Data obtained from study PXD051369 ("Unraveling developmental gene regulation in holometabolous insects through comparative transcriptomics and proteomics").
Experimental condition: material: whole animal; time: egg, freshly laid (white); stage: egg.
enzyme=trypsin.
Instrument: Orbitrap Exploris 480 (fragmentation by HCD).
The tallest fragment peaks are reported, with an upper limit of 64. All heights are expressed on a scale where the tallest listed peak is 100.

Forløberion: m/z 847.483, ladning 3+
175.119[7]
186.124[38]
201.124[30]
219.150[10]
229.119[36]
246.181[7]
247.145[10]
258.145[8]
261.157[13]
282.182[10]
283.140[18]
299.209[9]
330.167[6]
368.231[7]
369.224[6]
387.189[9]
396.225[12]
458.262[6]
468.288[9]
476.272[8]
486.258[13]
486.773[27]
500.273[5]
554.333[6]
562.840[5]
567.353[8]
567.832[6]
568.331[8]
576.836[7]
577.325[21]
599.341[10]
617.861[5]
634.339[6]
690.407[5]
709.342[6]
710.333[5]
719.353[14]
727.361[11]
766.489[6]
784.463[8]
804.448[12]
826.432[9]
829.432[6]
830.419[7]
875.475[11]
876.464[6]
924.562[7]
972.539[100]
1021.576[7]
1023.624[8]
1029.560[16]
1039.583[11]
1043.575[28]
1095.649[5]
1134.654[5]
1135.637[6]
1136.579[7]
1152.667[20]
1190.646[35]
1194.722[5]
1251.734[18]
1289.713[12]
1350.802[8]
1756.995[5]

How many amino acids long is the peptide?
24 residues long.

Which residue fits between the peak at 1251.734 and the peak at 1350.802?
Observed difference: 99.068. Matching residue: valine (V). Residue mass: 99.068.

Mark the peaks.
201.124 (a2) | 219.150 (int VF-CO) | 229.119 (b2) | 246.181 (y2) | 247.145 (int VF) | 258.145 (int TGV) | 283.140 (int PAN) | 299.209 (int LK(+57.02)) | 330.167 (b3) | 387.189 (b4) | 396.225 (int PANI) | 458.262 (y4-H2O) | 476.272 (y4) | 486.258 (b5) | 486.773 (y9^2) | 567.353 (int PGTIVV) | 567.832 (b11-H2O^2) | 568.331 (b11-H2O^2 M+1) | 576.836 (b11^2) | 577.325 (y5) | 599.341 (b6) | 617.861 (b12-NH3^2) | 690.407 (y6) | 784.463 (b7) | 804.448 (y7) | 972.539 (y9) | 1021.576 (b10-H2O) | 1039.583 (b10) | 1043.575 (y10) | 1134.654 (b11-H2O) | 1135.637 (b11-NH3) | 1152.667 (b11) | 1190.646 (y11) | 1251.734 (b12) | 1289.713 (y12) | 1350.802 (b13) | 1756.995 (y17)

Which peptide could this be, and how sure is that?
1. VETGVLK(+57.02)PGTIVVFAPANITTEVK - 0.90

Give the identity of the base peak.
m/z 972.539 is y9: the last 9 residues (PANITTEVK), charge 1+.

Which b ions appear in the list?
b2, b3, b4, b5, b6, b7, b10, b11, b12 and b13.

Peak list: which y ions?
y2, y4, y5, y6, y7, y9, y10, y11, y12 and y17.

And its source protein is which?
Elongation factor 1-alpha (P29520), residues 267 to 290; it is shared, with other genes numbering 3.